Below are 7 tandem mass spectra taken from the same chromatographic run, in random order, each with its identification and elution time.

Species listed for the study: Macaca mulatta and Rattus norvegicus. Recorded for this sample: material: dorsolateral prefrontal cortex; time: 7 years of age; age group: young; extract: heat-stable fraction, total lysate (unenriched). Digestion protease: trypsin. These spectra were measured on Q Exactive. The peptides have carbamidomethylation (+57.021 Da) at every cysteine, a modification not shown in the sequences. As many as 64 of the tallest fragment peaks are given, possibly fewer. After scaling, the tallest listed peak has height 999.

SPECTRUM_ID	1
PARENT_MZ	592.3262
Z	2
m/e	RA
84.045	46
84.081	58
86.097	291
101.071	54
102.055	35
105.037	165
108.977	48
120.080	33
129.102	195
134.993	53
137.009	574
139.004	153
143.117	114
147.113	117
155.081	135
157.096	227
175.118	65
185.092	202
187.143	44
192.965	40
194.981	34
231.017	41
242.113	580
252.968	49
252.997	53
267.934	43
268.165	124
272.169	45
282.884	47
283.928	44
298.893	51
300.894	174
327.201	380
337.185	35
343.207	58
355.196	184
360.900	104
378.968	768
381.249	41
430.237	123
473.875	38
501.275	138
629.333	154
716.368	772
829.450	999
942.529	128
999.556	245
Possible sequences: {"SPGIISQASAPR": "99%"}
Peaks accounted for:
Q-17 immonium: 84.045
L/I immonium: 86.097
Q immonium: 101.071
int PG: 155.081
a2: 157.096
y1: 175.118
b2: 185.092
b3: 242.113
int PGI: 268.165
y2: 272.169
a4: 327.201
b4-18: 337.185
y3: 343.207
b4: 355.196
int PGII: 381.249
y4: 430.237
y5: 501.275
y6: 629.333
y7: 716.368
y8: 829.450
y9: 942.529
y10: 999.556
tR = 65.0 min

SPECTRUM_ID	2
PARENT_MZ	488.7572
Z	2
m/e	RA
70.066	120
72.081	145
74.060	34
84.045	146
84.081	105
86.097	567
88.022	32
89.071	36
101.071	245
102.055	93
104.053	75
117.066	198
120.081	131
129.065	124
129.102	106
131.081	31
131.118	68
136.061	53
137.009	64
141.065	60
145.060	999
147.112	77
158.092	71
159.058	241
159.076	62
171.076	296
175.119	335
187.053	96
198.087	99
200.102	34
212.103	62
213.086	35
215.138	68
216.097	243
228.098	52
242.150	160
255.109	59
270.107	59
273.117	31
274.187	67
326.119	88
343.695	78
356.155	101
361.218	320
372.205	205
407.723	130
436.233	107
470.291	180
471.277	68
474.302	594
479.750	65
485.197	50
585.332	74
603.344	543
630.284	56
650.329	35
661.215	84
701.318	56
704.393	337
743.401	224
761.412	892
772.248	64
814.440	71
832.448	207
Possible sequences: {"SGAGTELSVR": "99%"}
Peaks accounted for:
V immonium: 72.081
T immonium: 74.060
E-18 immonium: 84.045
L/I immonium: 86.097
int GA-28: 101.071
E immonium: 102.055
a2: 117.066
int GA: 129.065
int GT-28: 131.081
int GT-18: 141.065
b2: 145.060
y1-17: 158.092
int GT: 159.076
y1: 175.119
b3-18: 198.087
b3: 216.097
b4-18: 255.109
b4: 273.117
y2: 274.187
y6-18(2+): 343.695
b5-18: 356.155
y3: 361.218
y7-18(2+): 372.205
y8-18(2+): 407.723
y9-18(2+): 436.233
y4: 474.302
p-18(2+): 479.750
b6-18: 485.197
y5-18: 585.332
y5: 603.344
y6: 704.393
y7-18: 743.401
y7: 761.412
y8-18: 814.440
y8: 832.448
tR = 49.3 min

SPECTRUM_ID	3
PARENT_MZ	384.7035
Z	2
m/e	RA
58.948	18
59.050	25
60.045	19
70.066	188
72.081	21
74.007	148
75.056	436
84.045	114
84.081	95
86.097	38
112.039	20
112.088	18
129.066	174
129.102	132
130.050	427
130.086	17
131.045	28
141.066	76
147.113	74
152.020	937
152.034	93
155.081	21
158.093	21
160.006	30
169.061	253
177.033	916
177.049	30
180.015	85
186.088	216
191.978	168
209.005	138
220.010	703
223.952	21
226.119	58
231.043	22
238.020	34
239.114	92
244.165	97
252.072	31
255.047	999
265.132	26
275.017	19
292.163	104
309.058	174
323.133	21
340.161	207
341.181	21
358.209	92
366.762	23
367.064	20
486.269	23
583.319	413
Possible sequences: {"GQPQNPK": "99%"}
Peaks accounted for:
P immonium: 70.066
Q-17 immonium: 84.045
K-17 immonium: 84.081
y1-18: 129.102
y1-17: 130.086
y1: 147.113
a2: 158.093
b2-17: 169.061
b2: 186.088
y2: 244.165
b3-18: 265.132
y5(2+): 292.163
y3-17: 341.181
y3: 358.209
y4: 486.269
y5: 583.319
tR = 16.8 min

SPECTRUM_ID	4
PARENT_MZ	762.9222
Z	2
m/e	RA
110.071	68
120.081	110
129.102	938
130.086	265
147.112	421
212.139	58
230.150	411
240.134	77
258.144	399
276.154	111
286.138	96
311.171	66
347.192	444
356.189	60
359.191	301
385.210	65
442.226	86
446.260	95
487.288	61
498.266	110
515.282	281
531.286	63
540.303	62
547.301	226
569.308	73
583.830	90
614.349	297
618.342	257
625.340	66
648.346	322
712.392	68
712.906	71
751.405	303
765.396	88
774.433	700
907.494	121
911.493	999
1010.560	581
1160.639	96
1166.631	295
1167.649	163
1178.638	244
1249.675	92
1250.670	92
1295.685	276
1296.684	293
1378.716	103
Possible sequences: {"TKEGVVHGVATVAEK": "99%"}
Peaks accounted for:
H immonium: 110.071
y1-18: 129.102
y1-17: 130.086
y1: 147.112
b2-18: 212.139
b2: 230.150
y2-18: 258.144
y2: 276.154
int EGV: 286.138
y3: 347.192
b3: 359.191
y4: 446.260
a5: 487.288
b5: 515.282
b11-18(2+): 531.286
b11(2+): 540.303
y5: 547.301
y12(2+): 583.830
b6: 614.349
y6: 618.342
b13(2+): 625.340
y13(2+): 648.346
y14(2+): 712.392
b7: 751.405
y8: 774.433
b9: 907.494
y9: 911.493
y10: 1010.560
b12-18: 1160.639
y12: 1166.631
b12: 1178.638
b13: 1249.675
b13 13C: 1250.670
y13: 1295.685
y13 13C: 1296.684
b14: 1378.716
tR = 92.3 min

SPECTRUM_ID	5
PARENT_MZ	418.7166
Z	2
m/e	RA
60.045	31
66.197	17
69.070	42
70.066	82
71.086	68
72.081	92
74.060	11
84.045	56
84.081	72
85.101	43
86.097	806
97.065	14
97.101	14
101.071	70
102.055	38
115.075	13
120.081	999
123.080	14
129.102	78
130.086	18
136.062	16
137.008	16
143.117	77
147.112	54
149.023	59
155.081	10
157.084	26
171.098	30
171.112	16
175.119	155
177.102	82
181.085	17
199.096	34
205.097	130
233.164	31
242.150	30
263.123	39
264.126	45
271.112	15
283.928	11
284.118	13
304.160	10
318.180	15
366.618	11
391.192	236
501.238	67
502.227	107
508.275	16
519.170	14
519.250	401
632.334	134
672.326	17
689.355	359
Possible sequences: {"FGIQSER": "99%"}
Peaks accounted for:
S immonium: 60.045
E-18 immonium: 84.045
L/I immonium: 86.097
Q immonium: 101.071
E immonium: 102.055
F immonium: 120.081
int GI-28: 143.117
int GI: 171.112
y1: 175.119
a2: 177.102
b2: 205.097
int IQ: 242.150
y2: 304.160
b3: 318.180
y3: 391.192
y4-18: 501.238
y4-17: 502.227
y4: 519.250
y5: 632.334
y6-17: 672.326
y6: 689.355
tR = 53.5 min

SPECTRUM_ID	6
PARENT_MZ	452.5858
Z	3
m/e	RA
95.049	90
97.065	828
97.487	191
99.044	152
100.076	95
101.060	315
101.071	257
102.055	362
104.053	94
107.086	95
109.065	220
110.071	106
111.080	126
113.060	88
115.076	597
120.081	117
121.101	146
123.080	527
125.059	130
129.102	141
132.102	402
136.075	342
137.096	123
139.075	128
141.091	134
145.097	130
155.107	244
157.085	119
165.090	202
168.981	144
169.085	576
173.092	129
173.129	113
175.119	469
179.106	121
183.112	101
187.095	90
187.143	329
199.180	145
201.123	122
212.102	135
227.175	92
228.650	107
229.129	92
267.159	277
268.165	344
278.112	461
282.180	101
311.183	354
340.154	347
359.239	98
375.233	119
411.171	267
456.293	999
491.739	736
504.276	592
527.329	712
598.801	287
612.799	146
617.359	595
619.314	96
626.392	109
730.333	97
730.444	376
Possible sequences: {"YNLPNQVAPLAR": "99%"}
Peaks accounted for:
Q immonium: 101.071
Y immonium: 136.075
y1: 175.119
y4(2+): 228.650
y2-17: 229.129
int VAP: 268.165
b2: 278.112
int APL: 282.180
y3: 359.239
y4: 456.293
y5: 527.329
y6: 626.392
tR = 97.2 min

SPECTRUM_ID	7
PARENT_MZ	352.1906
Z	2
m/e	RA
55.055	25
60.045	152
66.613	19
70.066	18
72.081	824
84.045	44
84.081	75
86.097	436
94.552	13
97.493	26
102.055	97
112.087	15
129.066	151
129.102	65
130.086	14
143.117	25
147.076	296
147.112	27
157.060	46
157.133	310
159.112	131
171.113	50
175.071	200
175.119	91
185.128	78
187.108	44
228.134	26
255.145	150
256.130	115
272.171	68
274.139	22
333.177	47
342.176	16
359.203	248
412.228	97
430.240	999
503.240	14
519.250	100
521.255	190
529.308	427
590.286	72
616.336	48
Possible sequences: {"SSVASPR": "99%"}
Peaks accounted for:
a1: 60.045
P immonium: 70.066
V immonium: 72.081
R-17 immonium: 112.087
int VA-28: 143.117
a2: 147.076
b2-18: 157.060
int SV-28: 159.112
int VA: 171.113
b2: 175.071
y1: 175.119
int SV: 187.108
y2-17: 255.145
b3-18: 256.130
y2: 272.171
b3: 274.139
y3-17: 342.176
y3: 359.203
y4-18: 412.228
y4: 430.240
y5: 529.308
y6: 616.336
tR = 22.2 min